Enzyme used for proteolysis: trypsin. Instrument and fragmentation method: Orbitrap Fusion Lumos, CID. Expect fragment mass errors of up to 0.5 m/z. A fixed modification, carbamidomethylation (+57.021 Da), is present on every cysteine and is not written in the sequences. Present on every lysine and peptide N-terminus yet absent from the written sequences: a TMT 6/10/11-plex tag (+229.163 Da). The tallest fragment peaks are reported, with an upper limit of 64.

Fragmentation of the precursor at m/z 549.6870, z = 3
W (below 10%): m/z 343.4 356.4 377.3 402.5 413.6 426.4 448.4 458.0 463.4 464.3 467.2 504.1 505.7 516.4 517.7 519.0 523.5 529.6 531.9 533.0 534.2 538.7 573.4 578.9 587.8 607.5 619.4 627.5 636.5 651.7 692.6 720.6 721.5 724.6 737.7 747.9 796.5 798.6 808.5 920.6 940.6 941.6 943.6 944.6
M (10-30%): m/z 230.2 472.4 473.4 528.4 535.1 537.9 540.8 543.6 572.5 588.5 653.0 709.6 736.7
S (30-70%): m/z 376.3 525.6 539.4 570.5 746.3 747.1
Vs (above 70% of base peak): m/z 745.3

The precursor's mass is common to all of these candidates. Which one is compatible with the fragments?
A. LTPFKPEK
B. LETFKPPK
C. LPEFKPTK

Option B. b and y ions that find a matching peak: 6 for A, 14 for B and 5 for C.

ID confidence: high, 99%
Assignments: 343.4 -> b1, 376.3 -> y1, 377.3 -> y1 isotope, 464.3 -> y4^2+, 472.4 -> b2, 537.9 -> y5^2+, 539.4 -> b5^2+, 570.5 -> y3, 636.5 -> b7^2+, 653.0 -> y7^2+, 720.6 -> b4, 721.5 -> b4 isotope